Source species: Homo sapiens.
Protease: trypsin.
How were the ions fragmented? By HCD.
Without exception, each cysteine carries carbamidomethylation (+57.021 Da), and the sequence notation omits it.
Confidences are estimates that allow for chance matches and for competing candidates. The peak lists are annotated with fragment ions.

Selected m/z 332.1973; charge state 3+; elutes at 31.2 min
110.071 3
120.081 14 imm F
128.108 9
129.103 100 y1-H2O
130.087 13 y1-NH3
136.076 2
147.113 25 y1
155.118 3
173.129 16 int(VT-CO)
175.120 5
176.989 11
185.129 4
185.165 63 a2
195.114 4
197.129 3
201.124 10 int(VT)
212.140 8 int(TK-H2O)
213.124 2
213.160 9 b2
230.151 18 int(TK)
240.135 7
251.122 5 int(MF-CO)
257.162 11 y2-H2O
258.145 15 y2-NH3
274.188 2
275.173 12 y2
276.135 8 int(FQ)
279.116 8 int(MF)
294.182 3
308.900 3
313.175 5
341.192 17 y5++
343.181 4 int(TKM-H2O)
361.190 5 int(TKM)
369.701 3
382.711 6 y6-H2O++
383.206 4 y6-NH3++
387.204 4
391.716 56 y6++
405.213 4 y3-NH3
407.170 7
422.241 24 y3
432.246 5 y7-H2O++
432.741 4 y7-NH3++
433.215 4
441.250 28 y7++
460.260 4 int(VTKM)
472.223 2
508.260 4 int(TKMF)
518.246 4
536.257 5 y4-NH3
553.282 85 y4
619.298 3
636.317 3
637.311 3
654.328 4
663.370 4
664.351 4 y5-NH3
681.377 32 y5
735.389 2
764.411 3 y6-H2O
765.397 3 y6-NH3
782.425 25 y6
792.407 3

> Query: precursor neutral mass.
The expression (m/z − 1.00728) × 3 evaluates to 993.570 Da.

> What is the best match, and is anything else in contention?
  LVTKMFQK	secure, 99%

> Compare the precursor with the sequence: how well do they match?
That is an error of +2.0 ppm, since the calculated m/z is 332.1967.

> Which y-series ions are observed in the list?
y1, y2, y3, y4, y5, y6 and y7.

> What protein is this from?
Pachytene checkpoint protein 2 homolog (TRIP13, Q15645), residues 228 to 235.

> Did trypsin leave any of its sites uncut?
No cut occurred after K4, so the count is 1.